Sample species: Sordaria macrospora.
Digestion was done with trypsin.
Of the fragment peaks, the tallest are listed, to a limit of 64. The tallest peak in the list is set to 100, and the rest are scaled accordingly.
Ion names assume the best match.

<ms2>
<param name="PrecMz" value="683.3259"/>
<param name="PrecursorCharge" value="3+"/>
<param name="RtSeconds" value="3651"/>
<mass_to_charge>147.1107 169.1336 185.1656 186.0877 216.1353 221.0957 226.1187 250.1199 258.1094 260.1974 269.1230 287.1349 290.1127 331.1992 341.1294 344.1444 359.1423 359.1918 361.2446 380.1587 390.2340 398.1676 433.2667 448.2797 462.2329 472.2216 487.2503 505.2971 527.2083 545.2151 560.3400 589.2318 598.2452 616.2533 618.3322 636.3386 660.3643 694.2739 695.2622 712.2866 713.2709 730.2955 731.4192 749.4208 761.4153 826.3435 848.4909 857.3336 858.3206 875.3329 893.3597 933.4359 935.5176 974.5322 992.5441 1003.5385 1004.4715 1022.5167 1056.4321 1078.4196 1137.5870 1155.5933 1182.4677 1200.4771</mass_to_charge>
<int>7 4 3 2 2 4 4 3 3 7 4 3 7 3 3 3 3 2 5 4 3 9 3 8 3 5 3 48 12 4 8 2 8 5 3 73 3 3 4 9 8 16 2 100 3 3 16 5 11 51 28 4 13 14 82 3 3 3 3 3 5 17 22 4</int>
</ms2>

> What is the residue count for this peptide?
19 amino acid residues.

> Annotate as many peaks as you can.
147.1107 y1, 260.1974 y2, 361.2446 y3, 448.2797 y4, 505.2971 y5, 636.3386 y6, 749.4208 y7, 848.4909 y8, 935.5176 y9, 992.5441 y10, 1155.5933 y11, 545.2151 b5, 616.2533 b6, 730.2955 b7, 893.3597 b8, 1056.4321 b9, 1200.4771 b11, 618.3322 y6-H2O, 731.4192 y7-H2O, 974.5322 y10-H2O, 1137.5870 y11-H2O, 398.1676 b4-H2O, 527.2083 b5-H2O, 598.2452 b6-H2O, 712.2866 b7-H2O, 713.2709 b7-NH3, 1182.4677 b11-H2O, 186.0877 int(AN), 258.1094 int(QE), 269.1230 int(GTQ-H2O), 287.1349 int(GTQ), 359.1918 int(GSTI)

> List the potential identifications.
EGTQEANYYGSVIMGSTIK (0.99)
Likely interfering peptide: KYYTVYDLGADTVGIATAK (3+), giving 390.2340 y4, 560.3400 y6, 933.4359 b7, 1003.5385 y11